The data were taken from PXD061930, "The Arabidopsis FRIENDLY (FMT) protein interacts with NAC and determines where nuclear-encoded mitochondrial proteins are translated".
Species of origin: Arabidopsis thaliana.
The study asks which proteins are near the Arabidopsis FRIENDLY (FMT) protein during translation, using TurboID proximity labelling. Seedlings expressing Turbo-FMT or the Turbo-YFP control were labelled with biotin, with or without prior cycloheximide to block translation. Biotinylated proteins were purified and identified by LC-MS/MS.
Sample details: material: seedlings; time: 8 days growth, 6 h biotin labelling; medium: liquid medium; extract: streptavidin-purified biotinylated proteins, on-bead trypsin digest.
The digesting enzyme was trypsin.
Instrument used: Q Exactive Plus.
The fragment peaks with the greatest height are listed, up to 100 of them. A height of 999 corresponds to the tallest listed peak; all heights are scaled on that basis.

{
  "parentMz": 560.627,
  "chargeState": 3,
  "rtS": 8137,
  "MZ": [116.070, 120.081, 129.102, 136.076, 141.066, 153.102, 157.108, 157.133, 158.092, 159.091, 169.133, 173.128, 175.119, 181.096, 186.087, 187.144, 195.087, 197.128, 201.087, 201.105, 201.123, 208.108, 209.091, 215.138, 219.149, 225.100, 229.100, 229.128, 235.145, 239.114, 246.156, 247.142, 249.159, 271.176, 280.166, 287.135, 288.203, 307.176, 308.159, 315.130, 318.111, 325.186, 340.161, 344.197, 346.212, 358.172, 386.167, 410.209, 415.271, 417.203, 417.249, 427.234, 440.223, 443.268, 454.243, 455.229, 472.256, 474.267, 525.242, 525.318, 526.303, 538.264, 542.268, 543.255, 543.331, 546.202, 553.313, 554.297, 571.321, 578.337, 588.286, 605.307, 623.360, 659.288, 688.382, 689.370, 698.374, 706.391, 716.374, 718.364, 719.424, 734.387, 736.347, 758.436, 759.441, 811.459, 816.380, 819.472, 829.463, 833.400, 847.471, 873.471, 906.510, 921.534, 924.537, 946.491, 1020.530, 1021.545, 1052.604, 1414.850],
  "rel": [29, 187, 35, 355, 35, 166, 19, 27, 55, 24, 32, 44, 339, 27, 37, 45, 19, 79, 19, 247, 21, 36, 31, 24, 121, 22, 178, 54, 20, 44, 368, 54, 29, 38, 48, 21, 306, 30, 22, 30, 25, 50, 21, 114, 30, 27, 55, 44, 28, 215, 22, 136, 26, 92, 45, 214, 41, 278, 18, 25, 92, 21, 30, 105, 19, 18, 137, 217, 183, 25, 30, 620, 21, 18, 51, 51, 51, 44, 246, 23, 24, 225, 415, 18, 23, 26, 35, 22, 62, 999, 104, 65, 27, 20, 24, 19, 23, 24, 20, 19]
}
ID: QPVFVYIPMMGELR
Estimated probability: 99%
PTMs: none | Share of listed intensity explained: 74% | Bonds covered: 11 of 13 | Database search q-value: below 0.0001
Assigned peaks:
m/z 175.12: y1 +R
m/z 288.20: y2 +L
m/z 417.25: y3 +E
m/z 474.27: y4 +G
m/z 605.31: y5 +M
m/z 736.35: y6 +M
m/z 833.40: y7 +P
m/z 417.20: y7^2
m/z 946.49: y8 +I
m/z 325.19: b3 +QPV
m/z 472.26: b4 +F
m/z 571.32: b5 +V
m/z 734.39: b6 +Y
m/z 847.47: b7 +I
m/z 157.11: y1-18
m/z 158.09: y1-17
m/z 271.18: y2-17
m/z 588.29: y5-17
m/z 816.38: y7-17
m/z 208.11: b2-18
m/z 209.09: b2-17
m/z 307.18: b3-18
m/z 308.16: b3-17
m/z 454.24: b4-18
m/z 455.23: b4-17
m/z 553.31: b5-18
m/z 554.30: b5-17
m/z 716.37: b6-18
m/z 829.46: b7-18
m/z 543.33: a5
m/z 706.39: a6
m/z 819.47: a7
m/z 169.13: internal-PV-28
m/z 197.13: internal-PV
m/z 201.11: internal-PM-28
m/z 219.15: internal-VF-28
m/z 229.10: internal-PM
m/z 247.14: internal-VF
m/z 318.11: internal-MGE
m/z 344.20: internal-PVF
m/z 346.21: internal-VFV
m/z 410.21: internal-FVY
m/z 443.27: internal-PVFV
m/z 546.20: internal-PMMGE
m/z 659.29: internal-PMMGEL
m/z 120.08: imm F
m/z 136.08: imm Y
Probable second peptide in the scan: THAISHDAGYHQLISHWLR (4+), giving b2 239.11, y5 698.37, y6 811.46, y7 924.54, y8 1052.60